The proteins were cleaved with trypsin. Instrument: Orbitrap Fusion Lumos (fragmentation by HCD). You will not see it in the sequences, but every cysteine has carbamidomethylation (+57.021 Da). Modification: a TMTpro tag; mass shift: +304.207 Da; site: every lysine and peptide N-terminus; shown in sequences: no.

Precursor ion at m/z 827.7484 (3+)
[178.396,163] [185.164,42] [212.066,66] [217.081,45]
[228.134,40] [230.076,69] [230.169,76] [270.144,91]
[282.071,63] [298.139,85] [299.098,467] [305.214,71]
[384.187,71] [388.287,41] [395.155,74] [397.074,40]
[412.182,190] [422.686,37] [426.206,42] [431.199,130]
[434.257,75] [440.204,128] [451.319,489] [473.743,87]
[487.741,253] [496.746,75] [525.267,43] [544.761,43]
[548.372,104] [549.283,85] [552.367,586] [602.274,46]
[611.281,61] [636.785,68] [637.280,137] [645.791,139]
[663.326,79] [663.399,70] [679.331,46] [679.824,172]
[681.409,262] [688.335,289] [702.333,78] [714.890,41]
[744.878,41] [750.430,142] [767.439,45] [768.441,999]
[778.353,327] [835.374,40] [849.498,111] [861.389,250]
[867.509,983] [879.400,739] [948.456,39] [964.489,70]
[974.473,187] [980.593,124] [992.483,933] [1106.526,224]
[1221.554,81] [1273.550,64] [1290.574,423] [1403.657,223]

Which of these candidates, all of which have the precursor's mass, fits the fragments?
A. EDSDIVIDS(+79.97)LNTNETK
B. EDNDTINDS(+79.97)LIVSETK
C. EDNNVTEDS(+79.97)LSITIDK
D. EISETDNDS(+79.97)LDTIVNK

It's B: EDNDTINDS(+79.97)LIVSETK. b and y ions that find a matching peak: 5 for A, 14 for B, 7 for C and 2 for D.

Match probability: 0.99
Ion assignments: 217.081 (internal-DT), 228.134 (internal-IN), 230.076 (internal-DN), 305.214 (whole tag), 397.074 (internal-NDS(+79.97)), 434.257 (b1), 451.319 (y1), 549.283 (b2), 552.367 (y2), 663.326 (b3), 663.399 (y3-H2O), 681.409 (y3), 750.430 (y4-H2O), 768.441 (y4), 778.353 (b4), 849.498 (y5-H2O), 861.389 (b5-H2O), 867.509 (y5), 879.400 (b5), 964.489 (a6), 974.473 (b6-H2O), 980.593 (y6), 992.483 (b6), 1106.526 (b7), 1221.554 (b8), 1290.574 (b9-H3PO4), 1403.657 (b10-H3PO4)